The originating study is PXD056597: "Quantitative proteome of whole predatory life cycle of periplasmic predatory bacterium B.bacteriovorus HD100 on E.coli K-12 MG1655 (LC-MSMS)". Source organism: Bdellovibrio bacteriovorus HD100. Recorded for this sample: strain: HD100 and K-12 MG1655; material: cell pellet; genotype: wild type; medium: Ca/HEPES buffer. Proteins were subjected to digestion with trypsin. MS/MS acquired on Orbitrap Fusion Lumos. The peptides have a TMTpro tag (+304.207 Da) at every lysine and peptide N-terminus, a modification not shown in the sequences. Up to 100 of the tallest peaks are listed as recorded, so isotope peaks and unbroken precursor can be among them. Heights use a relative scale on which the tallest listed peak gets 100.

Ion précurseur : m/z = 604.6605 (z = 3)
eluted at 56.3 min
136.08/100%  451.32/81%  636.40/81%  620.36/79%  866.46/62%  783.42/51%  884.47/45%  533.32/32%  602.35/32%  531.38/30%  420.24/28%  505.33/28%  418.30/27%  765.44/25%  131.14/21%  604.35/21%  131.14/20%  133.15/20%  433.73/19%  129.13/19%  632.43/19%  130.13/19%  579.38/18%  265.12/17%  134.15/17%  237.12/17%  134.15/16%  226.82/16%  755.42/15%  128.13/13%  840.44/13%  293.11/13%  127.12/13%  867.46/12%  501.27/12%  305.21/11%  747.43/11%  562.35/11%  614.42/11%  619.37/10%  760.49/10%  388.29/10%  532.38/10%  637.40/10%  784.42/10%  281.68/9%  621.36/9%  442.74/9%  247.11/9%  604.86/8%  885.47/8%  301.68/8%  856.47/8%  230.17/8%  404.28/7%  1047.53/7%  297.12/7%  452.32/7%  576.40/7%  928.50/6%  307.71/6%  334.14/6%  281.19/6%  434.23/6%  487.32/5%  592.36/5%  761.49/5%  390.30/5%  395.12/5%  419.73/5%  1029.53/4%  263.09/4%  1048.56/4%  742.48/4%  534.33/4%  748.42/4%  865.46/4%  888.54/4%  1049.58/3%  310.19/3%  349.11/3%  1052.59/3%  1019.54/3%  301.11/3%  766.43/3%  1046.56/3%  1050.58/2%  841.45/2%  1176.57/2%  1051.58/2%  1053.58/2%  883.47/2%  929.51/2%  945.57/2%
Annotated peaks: 451.32 -> y1 +K; 579.38 -> y2 +Q; 636.40 -> y3 +G; 765.44 -> y4 +E; 928.50 -> y5 +Y; 420.24 -> b1 +D; 533.32 -> b2 +L; 620.36 -> b3 +S; 783.42 -> b4 +Y; 884.47 -> b5 +T; 1047.53 -> b6 +Y; 1176.57 -> b7 +E; 562.35 -> y2-NH3; 281.68 -> y2-NH3 2+; 619.37 -> y3-NH3; 310.19 -> y3-NH3 2+; 747.43 -> y4-H2O; 602.35 -> b3-H2O; 866.46 -> b5-H2O; 505.33 -> a2; 592.36 -> a3; 755.42 -> a4; 856.47 -> a5; 1019.54 -> a6; 237.12 -> internal YT-CO; 247.11 -> internal YT-H2O; 265.12 -> internal YT; 293.11 -> internal YE; 136.08 -> immonium Y; 305.21 -> tag ion; 127.12 -> reporter; 128.13 -> reporter; 129.13 -> reporter; 130.13 -> reporter; 131.14 -> reporter; 131.14 -> reporter; 133.15 -> reporter; 134.15 -> reporter; 134.15 -> reporter; 452.32 -> y1 isotope; 534.33 -> b2 isotope; 621.36 -> b3 isotope; 637.40 -> y3 isotope; 784.42 -> b4 isotope; 867.46 -> b5-H2O isotope; 885.47 -> b5 isotope; 929.51 -> y5 isotope
Best match: DLSYTYEGQK [99%]
Modifications: only the fixed ones; Monoisotopic mass: 1810.9598 Da; Mass error: -0.1 ppm; Intensity explained: 74%; Taxon: Bdellovibrio bacteriovorus; Measured neutral mass: 1810.960 Da; Residues the ladder does not order: none